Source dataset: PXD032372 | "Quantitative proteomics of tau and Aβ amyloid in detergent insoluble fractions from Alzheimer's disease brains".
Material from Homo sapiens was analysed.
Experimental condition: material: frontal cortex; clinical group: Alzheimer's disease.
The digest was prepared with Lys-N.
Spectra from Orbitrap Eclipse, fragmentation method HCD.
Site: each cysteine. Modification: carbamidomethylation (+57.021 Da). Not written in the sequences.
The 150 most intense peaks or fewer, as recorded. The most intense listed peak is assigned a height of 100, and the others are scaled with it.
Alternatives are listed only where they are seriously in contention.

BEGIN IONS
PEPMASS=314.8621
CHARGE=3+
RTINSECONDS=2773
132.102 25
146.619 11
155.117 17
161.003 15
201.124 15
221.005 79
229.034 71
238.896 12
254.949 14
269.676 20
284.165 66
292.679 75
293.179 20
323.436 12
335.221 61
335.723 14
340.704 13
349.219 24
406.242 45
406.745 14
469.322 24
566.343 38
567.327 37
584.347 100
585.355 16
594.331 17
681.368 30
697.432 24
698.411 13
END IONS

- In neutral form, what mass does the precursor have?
  The calculation (m/z − 1.00728) × 3 returns 941.564 Da.

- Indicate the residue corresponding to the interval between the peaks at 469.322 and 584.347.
  The gap equals 115.025 and corresponds to aspartate (D), which has a residue mass of 115.027.

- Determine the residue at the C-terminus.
  Leucine or isoleucine, i.e. L/I.

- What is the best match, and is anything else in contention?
  KRALDLNL [98%]

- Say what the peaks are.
  132.102 -> y1, 469.322 -> b4, 584.347 -> b5, 292.679 -> b5^2+, 697.432 -> b6, 349.219 -> b6^2+, 406.242 -> b7^2+, 566.343 -> b5-H2O, 567.327 -> b5-NH3, 284.165 -> b5-NH3^2+, 340.704 -> b6-NH3^2+, 293.179 -> b5^2+ iso1, 406.745 -> b7^2+ iso1, 585.355 -> b5 iso1

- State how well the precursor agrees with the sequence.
  Error in ppm: -1.4 (calculated m/z 314.8625).

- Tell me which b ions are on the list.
  b4, b5, b6 and b7.

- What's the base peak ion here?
  That peak, m/z 584.347, is b5: the first 5 residues (KRALD), charge 1+.